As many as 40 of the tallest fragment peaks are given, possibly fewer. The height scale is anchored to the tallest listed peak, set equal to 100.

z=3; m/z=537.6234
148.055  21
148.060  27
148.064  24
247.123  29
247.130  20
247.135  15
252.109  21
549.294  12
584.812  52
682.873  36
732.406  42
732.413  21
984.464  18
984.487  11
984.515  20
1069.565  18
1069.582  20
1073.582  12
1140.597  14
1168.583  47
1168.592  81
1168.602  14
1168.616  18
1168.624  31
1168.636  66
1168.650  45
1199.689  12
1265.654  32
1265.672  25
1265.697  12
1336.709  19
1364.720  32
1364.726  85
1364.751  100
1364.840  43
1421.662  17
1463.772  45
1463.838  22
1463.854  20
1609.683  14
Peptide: HNFVIRCNLAPVVE
Conf.: 0.99
Mods: none; Molecular formula: C72H115N21O19S; Precursor error: +5.3 ppm; Matched intensity: 34%; Cleavages seen: 7 of 13; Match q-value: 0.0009; Source protein: CMP-N-acetylneuraminate-poly-alpha-2,8-sialyltransferase (ST8SIA4, Q92187); Precursor neutral mass: 1609.848 Da; Order taken from the database: H1-N2, F3-N8
Fragment annotation: b12+ = 1364.726, b10++ = 584.812, b13+ = 1463.772, b13++ = 732.406, b12++ = 682.873, b11+ = 1265.654, y1+ = 148.060, b2+ = 252.109, y2+ = 247.130, b10+ = 1168.602, a10+ = 1140.597, b9++ = 549.294, b8+ = 984.487

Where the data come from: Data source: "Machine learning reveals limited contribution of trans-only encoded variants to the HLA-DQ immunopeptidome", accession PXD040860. The sample is from Homo sapiens. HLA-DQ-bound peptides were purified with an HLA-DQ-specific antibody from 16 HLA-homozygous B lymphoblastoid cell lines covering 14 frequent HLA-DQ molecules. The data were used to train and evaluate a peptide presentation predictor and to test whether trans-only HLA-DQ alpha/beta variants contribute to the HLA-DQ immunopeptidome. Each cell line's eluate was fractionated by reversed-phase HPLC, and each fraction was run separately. Experimental condition: run type: fraction series; strain: IHW09063; material: HLA-homozygous B lymphoblastoid cells; medium: RPMI with 15% fetal bovine serum and sodium pyruvate; extract: HLA-DQ-bound peptides (SPVL3 antibody affinity eluate); fraction: RP-HPLC fraction 23. No protease step here; the peptides were measured undigested. Tandem mass spectra were obtained on TripleTOF 5600.